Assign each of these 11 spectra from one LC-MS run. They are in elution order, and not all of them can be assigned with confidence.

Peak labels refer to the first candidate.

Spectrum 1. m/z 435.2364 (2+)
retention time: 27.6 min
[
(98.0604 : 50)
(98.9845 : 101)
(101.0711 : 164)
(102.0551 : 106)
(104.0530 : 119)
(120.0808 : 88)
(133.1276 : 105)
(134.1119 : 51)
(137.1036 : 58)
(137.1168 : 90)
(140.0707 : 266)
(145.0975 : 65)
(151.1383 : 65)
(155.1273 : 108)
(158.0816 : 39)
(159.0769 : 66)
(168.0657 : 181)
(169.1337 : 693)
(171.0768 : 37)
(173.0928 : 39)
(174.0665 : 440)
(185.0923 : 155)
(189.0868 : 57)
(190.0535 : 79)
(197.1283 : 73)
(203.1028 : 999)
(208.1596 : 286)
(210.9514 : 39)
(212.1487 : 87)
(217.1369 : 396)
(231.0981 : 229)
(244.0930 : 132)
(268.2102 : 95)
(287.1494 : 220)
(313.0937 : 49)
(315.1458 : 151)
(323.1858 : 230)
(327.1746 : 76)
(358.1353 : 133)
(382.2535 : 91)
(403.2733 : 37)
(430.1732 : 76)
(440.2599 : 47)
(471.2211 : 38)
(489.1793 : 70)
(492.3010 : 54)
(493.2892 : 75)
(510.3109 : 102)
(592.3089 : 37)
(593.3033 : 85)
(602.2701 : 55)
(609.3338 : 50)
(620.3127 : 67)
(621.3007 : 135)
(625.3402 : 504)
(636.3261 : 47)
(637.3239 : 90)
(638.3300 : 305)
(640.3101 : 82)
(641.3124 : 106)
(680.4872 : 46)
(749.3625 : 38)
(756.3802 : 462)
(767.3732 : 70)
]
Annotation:
y1 +K(+8)	155.1273
y2 +L	268.2102
y3 +N	382.2535
y4 +Q	510.3109
y5 +D	625.3402
y6 +M	756.3802
y1-H2O	137.1168
y4-H2O	492.3010
y4-NH3	493.2892
a2	217.1369
internal DQN	358.1353
internal DQNL	471.2211
internal MDQN	489.1793
imm(Q)	101.0711
imm(M)	104.0530
Proposed sequence: LMDQNLK(+8) (prob. 99%)
PTMs: a heavy SILAC label on K7; Mass error: +1.7 ppm

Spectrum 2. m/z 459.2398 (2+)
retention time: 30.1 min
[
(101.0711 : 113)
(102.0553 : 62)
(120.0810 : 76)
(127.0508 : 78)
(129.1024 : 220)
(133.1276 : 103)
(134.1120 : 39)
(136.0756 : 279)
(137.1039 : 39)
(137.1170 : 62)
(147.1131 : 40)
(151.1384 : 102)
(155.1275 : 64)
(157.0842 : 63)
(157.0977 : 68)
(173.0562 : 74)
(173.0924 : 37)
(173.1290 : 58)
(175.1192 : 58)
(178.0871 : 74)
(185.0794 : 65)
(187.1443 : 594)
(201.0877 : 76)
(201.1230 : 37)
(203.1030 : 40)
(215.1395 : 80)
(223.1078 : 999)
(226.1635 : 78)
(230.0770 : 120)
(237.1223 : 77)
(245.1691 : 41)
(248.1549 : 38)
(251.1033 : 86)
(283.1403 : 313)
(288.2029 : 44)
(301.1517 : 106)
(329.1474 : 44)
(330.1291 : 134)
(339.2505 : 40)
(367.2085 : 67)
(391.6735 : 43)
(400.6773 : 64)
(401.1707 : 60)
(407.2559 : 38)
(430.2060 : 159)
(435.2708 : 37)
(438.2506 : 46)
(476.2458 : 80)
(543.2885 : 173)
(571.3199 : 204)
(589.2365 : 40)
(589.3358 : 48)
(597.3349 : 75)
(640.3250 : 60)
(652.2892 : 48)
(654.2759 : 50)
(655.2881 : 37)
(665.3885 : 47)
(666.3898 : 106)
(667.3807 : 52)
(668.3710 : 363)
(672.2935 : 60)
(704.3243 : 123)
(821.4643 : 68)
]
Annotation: none
Proposed sequence: unidentified

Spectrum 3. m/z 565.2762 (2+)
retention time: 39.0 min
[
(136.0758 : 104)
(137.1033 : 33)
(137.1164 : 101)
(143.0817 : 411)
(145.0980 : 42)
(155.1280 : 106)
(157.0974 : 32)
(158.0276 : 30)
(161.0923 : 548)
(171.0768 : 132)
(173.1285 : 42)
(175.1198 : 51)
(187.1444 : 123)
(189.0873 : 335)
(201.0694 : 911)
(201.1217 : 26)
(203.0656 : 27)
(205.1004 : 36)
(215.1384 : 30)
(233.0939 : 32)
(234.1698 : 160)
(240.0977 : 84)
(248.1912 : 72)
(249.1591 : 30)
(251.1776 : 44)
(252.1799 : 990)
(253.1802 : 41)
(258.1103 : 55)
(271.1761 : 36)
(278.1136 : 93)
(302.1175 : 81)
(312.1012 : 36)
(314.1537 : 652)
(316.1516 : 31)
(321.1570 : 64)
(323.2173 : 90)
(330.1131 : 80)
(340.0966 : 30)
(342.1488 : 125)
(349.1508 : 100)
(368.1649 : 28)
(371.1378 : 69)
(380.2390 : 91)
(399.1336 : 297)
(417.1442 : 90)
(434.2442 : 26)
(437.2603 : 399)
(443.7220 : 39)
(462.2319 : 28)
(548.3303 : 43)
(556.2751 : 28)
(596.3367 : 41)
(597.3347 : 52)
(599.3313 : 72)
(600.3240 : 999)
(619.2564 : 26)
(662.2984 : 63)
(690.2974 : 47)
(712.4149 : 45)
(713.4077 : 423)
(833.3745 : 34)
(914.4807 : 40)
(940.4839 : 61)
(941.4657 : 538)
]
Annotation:
y1 +K[+8.0142]	155.1280
y2 +P	252.1799
y3 +A	323.2173
y4 +G	380.2390
y5 +G	437.2603
y6 +Y	600.3240
y7 +I	713.4077
y8 +C[+125.0477]	941.4657
b2 +ST	189.0873
b3 +C[+125.0477]	417.1442
y1-H2O	137.1164
y2-H2O	234.1698
b2-H2O	171.0768
b3-H2O	399.1336
a2	161.0923
precursor-H2O++	556.2751
internal YGG	278.1136
internal TC[+125.0477]-CO	302.1175
internal TC[+125.0477]-H2O	312.1012
internal C[+125.0477]I-CO	314.1537
internal TC[+125.0477]	330.1131
internal C[+125.0477]I	342.1488
internal YGGA	349.1508
imm(Y)	136.0758
Proposed sequence: STC[+125.0477]IYGGAPK[+8.0142] (prob. 90%)

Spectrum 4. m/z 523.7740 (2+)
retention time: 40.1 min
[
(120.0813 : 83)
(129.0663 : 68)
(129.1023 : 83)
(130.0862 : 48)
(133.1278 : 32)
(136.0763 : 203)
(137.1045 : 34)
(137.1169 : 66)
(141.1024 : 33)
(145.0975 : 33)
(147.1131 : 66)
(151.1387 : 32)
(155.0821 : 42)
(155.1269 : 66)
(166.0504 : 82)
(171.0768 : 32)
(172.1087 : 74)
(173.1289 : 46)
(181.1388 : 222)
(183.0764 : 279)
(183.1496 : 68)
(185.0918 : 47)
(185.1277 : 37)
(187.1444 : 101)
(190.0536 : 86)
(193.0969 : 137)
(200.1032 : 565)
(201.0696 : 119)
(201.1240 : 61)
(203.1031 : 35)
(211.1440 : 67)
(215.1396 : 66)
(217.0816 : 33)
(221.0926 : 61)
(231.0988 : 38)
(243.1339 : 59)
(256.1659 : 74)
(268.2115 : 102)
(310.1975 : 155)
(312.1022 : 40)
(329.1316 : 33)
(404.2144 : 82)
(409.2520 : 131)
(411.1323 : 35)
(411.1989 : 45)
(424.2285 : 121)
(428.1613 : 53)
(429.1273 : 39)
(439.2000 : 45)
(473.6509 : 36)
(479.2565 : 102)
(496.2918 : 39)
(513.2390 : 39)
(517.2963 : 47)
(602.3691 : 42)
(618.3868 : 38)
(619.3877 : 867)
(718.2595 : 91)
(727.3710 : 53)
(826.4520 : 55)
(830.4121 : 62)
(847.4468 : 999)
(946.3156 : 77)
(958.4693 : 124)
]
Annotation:
y1 +R[+6.0201]	181.1388
y3 +VE	409.2520
y5 +PI	619.3877
y5++	310.1975
y6 +C[+125.0477]	847.4468
y6++	424.2285
b2 +AQ	200.1032
b3 +C[+125.0477]	428.1613
y6-NH3	830.4121
y7-NH3	958.4693
b2-NH3	183.0764
b3-NH3	411.1323
a2	172.1087
internal PI-CO	183.1496
internal PI	211.1440
internal C[+125.0477]PI	439.2000
Proposed sequence: AQC[+125.0477]PIVER[+6.0201] (prob. 60%)

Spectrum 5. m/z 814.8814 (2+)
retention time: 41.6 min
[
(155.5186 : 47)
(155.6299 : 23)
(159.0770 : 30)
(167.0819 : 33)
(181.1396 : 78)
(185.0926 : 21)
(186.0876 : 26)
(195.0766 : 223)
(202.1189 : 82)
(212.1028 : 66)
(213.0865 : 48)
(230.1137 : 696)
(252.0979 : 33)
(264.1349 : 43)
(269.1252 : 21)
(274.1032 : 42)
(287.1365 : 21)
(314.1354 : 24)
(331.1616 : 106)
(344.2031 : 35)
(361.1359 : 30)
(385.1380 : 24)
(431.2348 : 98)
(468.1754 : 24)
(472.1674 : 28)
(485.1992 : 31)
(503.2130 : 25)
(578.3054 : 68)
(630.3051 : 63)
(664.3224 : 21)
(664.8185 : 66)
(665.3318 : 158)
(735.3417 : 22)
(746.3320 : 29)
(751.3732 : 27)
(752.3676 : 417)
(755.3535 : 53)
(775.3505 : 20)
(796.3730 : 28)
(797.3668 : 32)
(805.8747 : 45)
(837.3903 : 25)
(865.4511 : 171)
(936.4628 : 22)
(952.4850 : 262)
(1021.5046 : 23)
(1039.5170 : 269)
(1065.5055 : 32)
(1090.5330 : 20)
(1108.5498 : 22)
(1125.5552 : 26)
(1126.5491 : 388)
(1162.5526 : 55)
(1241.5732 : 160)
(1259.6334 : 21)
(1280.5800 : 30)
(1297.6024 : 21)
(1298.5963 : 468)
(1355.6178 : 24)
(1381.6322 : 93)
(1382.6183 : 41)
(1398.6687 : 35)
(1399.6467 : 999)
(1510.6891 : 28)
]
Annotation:
y1 +R(+6)	181.1396
y2 +Y	344.2031
y3 +S	431.2348
y4 +F	578.3054
y5 +S	665.3318
y6 +S	752.3676
y7 +I	865.4511
y8 +S	952.4850
y9 +S	1039.5170
y10 +S	1126.5491
y11 +D	1241.5732
y12 +G	1298.5963
y13 +T	1399.6467
b2 +TQ	230.1137
b3 +T	331.1616
b5 +GD	503.2130
y6-NH3	735.3417
y9-H2O	1021.5046
y12-H2O	1280.5800
y13-H2O	1381.6322
y13-NH3	1382.6183
y14-NH3	1510.6891
y14-H2O++	755.3535
b2-H2O	212.1028
b2-NH3	213.0865
b3-NH3	314.1354
b5-H2O	485.1992
a2	202.1189
precursor-H2O++	805.8747
internal TG	159.0770
internal QTG-H2O	269.1252
internal TGD	274.1032
internal QTG	287.1365
internal TGDS	361.1359
Proposed sequence: TQTGDSSSISSFSYR(+6) (prob. 99%)
PTMs: a heavy SILAC label on R15; Mass error: +3.8 ppm; Protein: GRIP1-associated protein 1 (GRIPAP1, Q4V328); Protein's organism: Homo sapiens

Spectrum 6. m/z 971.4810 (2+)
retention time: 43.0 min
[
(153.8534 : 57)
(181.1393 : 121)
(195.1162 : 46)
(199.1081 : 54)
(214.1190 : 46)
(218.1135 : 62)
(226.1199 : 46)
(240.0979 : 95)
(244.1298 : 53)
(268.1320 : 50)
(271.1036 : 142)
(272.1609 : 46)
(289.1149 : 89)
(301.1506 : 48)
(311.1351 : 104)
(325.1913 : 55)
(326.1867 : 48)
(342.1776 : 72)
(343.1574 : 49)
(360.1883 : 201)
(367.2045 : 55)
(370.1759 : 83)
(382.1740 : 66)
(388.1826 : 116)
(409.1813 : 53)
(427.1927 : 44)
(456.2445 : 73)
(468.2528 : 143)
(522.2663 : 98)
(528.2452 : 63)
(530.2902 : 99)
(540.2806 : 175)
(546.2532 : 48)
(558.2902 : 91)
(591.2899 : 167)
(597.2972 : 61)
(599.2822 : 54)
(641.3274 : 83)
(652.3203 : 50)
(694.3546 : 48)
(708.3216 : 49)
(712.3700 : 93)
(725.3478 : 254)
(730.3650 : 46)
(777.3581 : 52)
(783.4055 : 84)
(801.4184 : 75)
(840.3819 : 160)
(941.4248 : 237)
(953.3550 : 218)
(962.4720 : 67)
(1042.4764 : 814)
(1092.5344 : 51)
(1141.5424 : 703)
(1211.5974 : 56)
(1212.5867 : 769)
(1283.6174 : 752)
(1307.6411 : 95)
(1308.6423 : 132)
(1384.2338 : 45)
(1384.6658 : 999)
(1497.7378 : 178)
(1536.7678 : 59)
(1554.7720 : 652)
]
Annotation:
y1 +R(+6)	181.1393
y3 +GE	367.2045
y4 +T	468.2528
y5 +E	597.2972
y6 +Q	725.3478
y7 +D	840.3819
y8 +T	941.4248
y9 +T	1042.4764
y10 +V	1141.5424
y11 +A	1212.5867
y12 +A	1283.6174
y13 +T	1384.6658
y14 +L	1497.7378
y15 +G	1554.7720
b4	289.1149
b5 +V	388.1826
b7 +GL	558.2902
b9 +TA	730.3650
b10 +A	801.4184
y6-NH3	708.3216
y15-H2O	1536.7678
b4-H2O	271.1036
b5-H2O	370.1759
b6-H2O	427.1927
b7-H2O	540.2806
b8-H2O	641.3274
b9-H2O	712.3700
b10-H2O	783.4055
a5	360.1883
a7	530.2902
precursor-H2O++	962.4720
internal GVG	214.1190
internal SGV-H2O	226.1199
internal SGV	244.1298
internal GLT	272.1609
internal SGVG	301.1506
Proposed sequence: GSSGVGLTAAVTTDQETGER(+6) (prob. 99%)
PTMs: a heavy SILAC label on R20; Mass error: +4.7 ppm; Protein: DNA replication licensing factor MCM3 (MCM3, P25205); Protein's organism: Homo sapiens

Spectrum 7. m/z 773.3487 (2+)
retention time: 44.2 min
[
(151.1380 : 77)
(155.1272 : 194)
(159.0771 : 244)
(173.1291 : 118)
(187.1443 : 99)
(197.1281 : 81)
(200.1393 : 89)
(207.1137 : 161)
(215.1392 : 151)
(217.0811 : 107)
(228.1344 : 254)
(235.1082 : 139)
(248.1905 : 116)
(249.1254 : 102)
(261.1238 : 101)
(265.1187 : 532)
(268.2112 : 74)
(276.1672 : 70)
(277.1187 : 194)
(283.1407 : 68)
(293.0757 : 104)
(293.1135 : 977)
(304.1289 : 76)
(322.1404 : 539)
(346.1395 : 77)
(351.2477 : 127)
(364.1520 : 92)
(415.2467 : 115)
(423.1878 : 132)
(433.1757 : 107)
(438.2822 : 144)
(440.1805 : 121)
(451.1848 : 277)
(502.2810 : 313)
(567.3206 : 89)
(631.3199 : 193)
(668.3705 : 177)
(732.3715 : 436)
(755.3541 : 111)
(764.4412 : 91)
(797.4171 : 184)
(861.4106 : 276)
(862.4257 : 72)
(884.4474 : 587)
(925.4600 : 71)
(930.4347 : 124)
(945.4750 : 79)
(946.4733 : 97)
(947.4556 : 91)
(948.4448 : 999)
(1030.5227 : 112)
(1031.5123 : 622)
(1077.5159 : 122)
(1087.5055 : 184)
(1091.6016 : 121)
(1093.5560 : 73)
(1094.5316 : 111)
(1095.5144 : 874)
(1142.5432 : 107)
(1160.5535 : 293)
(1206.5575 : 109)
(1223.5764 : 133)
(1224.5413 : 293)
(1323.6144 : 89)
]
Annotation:
y1 +K(+8)	155.1272
y2 +L	268.2112
y3 +M(ox)	415.2467
y4 +S	502.2810
y5 +E	631.3199
y6 +T	732.3715
y7 +E	861.4106
y8 +S	948.4448
y9 +F	1095.5144
y10 +E	1224.5413
b2 +SA	159.0771
b3 +Y	322.1404
b4 +E	451.1848
y3-CH4SO	351.2477
y4-CH4SO	438.2822
y5-CH4SO	567.3206
y6-CH4SO	668.3705
y7-CH4SO	797.4171
y8-CH4SO	884.4474
y8-H2O	930.4347
y9-CH4SO	1031.5123
y9-H2O	1077.5159
y10-CH4SO	1160.5535
y10-H2O	1206.5575
y11-CH4SO	1323.6144
b3-H2O	304.1289
b4-H2O	433.1757
a4	423.1878
internal AY-CO	207.1137
internal SE	217.0811
internal AY	235.1082
internal EF-CO	249.1254
internal YE-CO	265.1187
internal EF	277.1187
internal YE	293.1135
internal AYE-H2O	346.1395
internal AYE	364.1520
internal YEF	440.1805
Proposed sequence: SAYEFSETESM(ox)LK(+8) (prob. 99%)
PTMs: oxidation on M11 and a heavy SILAC label on K13; Mass error: +2.1 ppm; Protein: Leukotriene A-4 hydrolase (LTA4H, P09960); Protein's organism: Homo sapiens

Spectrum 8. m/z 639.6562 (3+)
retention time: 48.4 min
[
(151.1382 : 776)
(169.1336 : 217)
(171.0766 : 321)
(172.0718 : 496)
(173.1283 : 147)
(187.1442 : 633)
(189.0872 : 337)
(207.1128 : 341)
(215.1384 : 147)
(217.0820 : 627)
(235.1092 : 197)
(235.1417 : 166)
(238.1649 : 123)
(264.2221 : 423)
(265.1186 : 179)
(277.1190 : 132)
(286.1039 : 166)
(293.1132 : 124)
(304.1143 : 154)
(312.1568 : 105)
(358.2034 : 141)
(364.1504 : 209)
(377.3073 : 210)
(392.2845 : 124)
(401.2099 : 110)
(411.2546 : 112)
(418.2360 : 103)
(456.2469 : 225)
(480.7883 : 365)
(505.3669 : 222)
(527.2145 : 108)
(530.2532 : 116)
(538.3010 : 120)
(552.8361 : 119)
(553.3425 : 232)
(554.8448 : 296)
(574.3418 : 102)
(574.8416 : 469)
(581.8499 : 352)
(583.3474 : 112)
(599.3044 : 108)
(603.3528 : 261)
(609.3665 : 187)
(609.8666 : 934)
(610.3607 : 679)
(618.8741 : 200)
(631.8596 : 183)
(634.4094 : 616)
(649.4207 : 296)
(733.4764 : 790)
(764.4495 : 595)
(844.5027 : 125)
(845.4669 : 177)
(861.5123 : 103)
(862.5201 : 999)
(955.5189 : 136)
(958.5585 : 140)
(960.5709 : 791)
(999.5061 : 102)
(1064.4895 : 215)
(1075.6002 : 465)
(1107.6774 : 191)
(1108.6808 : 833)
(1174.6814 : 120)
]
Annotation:
y3 +TK(+8)K(+8)	392.2845
y6 +GTV	649.4207
y7 +D	764.4495
y9 +PV	960.5709
y9++	480.7883
y10 +D	1075.6002
y10++	538.3010
b2 +TD	217.0820
b3 +S	304.1143
b3-H2O	286.1039
a2	189.0872
internal VDP	312.1568
internal SFE	364.1504
internal SFEY	527.2145
Proposed sequence: TDSFEYVDPVDGTVTK(+8)K(+8) (prob. 99%)
PTMs: a heavy SILAC label on K16 and a heavy SILAC label on K17; Mass error: +4.3 ppm; Protein: Phosphoglucomutase-like protein 5 (PGM5, Q15124); Protein's organism: Homo sapiens

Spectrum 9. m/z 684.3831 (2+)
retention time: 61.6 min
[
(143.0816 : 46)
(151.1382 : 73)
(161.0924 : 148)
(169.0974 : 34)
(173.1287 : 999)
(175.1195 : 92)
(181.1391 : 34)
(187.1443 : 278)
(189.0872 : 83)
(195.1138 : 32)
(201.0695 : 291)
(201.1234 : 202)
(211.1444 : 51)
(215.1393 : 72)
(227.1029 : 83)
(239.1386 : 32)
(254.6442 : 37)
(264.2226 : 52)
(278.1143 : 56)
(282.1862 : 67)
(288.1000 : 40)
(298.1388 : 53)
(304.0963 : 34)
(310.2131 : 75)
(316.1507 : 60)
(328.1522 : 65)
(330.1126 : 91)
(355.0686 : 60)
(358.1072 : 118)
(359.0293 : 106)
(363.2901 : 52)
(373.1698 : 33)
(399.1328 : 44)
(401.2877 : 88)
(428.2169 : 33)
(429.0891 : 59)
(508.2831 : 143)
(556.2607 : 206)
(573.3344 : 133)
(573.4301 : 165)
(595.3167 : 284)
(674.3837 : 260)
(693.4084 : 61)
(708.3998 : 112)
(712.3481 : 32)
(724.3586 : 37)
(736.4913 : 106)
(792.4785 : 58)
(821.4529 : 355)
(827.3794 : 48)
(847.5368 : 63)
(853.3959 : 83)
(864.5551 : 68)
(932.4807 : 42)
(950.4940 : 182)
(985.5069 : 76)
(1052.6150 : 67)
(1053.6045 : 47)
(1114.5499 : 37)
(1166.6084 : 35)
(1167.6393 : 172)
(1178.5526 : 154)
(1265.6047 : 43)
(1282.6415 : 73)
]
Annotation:
y1 +K(+4)	151.1382
y2 +I	264.2226
y3 +V	363.2901
y5 +PI	573.4301
y6 +Y	736.4913
y7 +Q	864.5551
y9 +GM	1052.6150
y10 +D	1167.6393
b2 +SI	201.1234
b3 +D	316.1507
b4 +G	373.1698
b3-H2O	298.1388
a2	173.1287
internal DGM	304.0963
internal PIV	310.2131
Proposed sequence: SIDGMQYPIVIK(+4) (prob. 99%)
PTMs: a SILAC label on K12; Mass error: +3.5 ppm; Protein: L-2-hydroxyglutarate dehydrogenase, mitochondrial (L2HGDH, Q9H9P8); Protein's organism: Homo sapiens

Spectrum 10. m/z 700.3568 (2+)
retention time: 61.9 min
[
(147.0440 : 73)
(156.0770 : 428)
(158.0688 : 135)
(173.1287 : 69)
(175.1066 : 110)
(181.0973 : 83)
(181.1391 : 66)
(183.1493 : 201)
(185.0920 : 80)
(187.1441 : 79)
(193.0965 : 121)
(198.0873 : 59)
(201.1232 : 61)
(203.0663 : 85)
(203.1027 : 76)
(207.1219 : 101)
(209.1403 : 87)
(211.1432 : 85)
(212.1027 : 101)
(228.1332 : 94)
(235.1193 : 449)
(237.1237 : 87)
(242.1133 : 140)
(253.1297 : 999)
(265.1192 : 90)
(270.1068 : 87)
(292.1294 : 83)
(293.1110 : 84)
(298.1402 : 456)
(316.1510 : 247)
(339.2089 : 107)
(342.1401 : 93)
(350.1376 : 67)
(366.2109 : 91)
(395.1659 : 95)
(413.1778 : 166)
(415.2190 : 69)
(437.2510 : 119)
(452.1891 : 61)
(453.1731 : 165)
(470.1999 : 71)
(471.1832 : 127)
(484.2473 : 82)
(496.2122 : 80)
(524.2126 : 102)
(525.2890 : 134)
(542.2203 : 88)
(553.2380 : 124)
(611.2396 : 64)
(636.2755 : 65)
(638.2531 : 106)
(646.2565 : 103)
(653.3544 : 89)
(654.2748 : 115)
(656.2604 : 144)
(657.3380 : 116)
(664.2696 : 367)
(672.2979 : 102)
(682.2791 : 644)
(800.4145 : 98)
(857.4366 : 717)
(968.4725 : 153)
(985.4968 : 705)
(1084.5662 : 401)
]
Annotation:
y1 +R(+6)	181.1391
y3 +GT	339.2089
y4 +W	525.2890
y6 +FQ	800.4145
y7 +G	857.4366
y8 +Q	985.4968
y9 +V	1084.5662
b2 +DS	203.0663
b3 +I	316.1510
b4 +V	415.2190
y8-NH3	968.4725
y8-H2O++	484.2473
b3-H2O	298.1402
Proposed sequence: DSIVQGFQWGTR(+6) (prob. 99%)
PTMs: a heavy SILAC label on R12; Mass error: +0.2 ppm; Protein: 116 kDa U5 small nuclear ribonucleoprotein component (EFTUD2, Q15029); Protein's organism: Homo sapiens

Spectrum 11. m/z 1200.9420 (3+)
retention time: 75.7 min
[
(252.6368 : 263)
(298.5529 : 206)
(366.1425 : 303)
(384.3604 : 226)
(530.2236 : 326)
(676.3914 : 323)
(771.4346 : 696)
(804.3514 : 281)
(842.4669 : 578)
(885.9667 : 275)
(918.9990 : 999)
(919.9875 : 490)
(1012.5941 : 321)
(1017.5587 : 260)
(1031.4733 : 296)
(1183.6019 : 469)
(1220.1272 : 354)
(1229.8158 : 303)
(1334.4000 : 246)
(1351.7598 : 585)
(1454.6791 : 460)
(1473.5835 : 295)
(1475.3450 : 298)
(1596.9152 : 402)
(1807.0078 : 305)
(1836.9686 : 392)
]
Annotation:
y6	771.4346
y7 +A	842.4669
y9 +AV	1012.5941
y12 +PLE	1351.7598
y12++	676.3914
y17	1836.9686
y17++	918.9990
b7	804.3514
Proposed sequence: EEGPYEVEVTYDGVPVPGSPFPLEAVAPTKPSK(gg) selected as M+1 (prob. 40%) / EEGPYEVEVTYDGVPVPGSPFPLEAVAPTK(gg)PSK selected as M+1 (prob. 20%)

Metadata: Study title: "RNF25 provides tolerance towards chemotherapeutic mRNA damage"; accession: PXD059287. The sample comes from Homo sapiens. Experimental condition: strain: HAP1; material: cells; dose: 5 µM; time: 4 hours; extract: diGly (ubiquitin remnant) peptide enrichment. The digest was prepared with trypsin. Note that the data were acquired on Q Exactive Plus with HCD fragmentation.